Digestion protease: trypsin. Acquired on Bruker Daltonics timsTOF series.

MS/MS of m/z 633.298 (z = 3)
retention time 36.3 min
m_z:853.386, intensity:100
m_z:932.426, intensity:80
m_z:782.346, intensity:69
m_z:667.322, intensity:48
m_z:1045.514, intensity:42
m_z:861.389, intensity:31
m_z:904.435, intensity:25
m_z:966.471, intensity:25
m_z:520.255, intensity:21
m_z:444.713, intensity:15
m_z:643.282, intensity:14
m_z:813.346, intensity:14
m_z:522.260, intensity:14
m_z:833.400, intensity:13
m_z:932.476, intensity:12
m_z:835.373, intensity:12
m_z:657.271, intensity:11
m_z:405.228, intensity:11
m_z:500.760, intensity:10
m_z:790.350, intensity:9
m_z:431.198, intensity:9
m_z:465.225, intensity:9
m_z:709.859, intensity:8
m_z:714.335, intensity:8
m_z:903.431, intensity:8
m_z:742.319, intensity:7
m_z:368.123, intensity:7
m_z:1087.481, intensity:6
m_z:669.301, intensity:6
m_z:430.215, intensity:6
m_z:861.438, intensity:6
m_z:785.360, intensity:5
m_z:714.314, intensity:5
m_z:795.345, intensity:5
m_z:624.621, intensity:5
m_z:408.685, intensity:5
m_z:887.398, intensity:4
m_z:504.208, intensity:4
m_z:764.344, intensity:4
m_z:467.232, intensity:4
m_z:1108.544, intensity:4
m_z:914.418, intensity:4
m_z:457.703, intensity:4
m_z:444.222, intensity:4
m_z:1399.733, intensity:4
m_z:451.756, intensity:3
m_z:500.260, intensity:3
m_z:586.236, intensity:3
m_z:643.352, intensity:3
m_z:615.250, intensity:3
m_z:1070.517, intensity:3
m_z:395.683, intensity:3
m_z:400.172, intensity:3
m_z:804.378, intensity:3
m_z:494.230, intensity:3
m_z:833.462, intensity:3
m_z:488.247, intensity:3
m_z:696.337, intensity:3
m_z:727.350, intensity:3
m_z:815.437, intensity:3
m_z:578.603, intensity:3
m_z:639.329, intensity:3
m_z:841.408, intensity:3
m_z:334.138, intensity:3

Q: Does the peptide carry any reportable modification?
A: None to report.

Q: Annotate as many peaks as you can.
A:
405.23: y3
520.26: y4
667.32: y5
782.35: y6
853.39: y7
966.47: y8
1108.54: y10
643.28: b5
790.35: b6
395.68: b6(2+)
861.39: b7
431.20: b7(2+)
932.43: b8
1045.51: b9
764.34: y6-H2O
835.37: y7-H2O
914.42: b8-H2O
904.44: a8
334.14: internal-DFA

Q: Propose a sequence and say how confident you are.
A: FKDHDFAAIADFDMVR
ID confidence: 99%

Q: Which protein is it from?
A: Purine nucleoside phosphorylase DeoD-type (deoD, P0ABP9, Escherichia coli), residues 121 to 136.